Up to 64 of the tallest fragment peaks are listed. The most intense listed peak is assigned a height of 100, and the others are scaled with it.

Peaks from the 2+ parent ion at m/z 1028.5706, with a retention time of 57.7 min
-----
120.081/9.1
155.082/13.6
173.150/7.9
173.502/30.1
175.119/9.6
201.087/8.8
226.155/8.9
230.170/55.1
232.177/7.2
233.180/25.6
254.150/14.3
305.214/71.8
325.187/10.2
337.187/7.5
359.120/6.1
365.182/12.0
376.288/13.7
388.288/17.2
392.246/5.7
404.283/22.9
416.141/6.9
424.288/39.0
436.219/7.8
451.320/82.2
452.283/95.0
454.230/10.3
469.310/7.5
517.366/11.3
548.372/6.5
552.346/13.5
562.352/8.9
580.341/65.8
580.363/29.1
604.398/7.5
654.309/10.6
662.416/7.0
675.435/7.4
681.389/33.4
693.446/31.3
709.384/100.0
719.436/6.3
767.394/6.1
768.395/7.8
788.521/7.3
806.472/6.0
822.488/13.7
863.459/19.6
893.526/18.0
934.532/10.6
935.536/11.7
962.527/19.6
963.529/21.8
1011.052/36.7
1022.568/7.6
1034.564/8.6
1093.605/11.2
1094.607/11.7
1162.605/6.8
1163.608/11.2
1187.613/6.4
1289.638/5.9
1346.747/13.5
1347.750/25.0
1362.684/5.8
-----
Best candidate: (+304.21)-VISALAEM(+15.99)DSGPNK(+304.21)
Confidence in the match: highly likely
Mods: a TMTpro tag on the N-terminus, oxidation on M8 and a TMTpro tag on K14 | Chemical formula: C76[13C]14H152N18[15N]4O29S | Calculated mass: 2055.1167 Da | Share of listed intensity explained: 20% | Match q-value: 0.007 | From protein: Kinesin-like protein KIF1A (Kif1a, F1M4A4) | Position in protein: 281-294 | Protein's organism: Rattus norvegicus
Peaks accounted for: tag ion (305.214), a1 (376.288), b1 (404.283), y1 (451.320), b2 (517.366), b3 (604.398), y3 (662.416), b4 (675.435), y4 (719.436), b5 (788.521), y5 (806.472)

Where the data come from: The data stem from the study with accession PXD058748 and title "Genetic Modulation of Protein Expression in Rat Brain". organism=Rattus norvegicus. Sample conditions: material: whole brain. Protein digestion was performed with trypsin. Spectra were recorded on Orbitrap Fusion using HCD fragmentation.